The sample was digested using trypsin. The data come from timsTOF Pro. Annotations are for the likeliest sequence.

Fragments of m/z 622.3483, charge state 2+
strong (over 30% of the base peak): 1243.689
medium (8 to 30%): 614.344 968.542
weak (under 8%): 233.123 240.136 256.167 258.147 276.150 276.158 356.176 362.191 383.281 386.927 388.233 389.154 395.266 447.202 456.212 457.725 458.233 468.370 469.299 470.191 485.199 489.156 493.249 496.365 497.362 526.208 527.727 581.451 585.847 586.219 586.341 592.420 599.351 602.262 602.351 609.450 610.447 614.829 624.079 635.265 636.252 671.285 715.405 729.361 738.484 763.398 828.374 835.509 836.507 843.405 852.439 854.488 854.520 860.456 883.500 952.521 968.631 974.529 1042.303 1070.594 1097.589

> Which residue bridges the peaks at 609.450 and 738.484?
The difference is 129.034, which corresponds to glutamate (E), residue mass 129.043.

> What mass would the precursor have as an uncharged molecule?
Computed: 1242.682 Da. Method: (m/z − 1.00728) × 2.

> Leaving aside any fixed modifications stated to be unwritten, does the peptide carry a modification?
No.

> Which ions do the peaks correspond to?
968.54	b8
258.15	y2-H2O
383.28	b3
1097.59	b9
581.45	a5
635.27	y5
738.48	b6
836.51	b7-NH3
974.53	y8
609.45	b5
468.37	a4
843.41	y7-H2O
496.37	b4
835.51	b7-H2O
276.16	y2
592.42	b5-NH3

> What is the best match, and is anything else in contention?
  RLILIEDDEK (prob. 0.99)

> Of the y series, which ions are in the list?
y2, y5 and y8.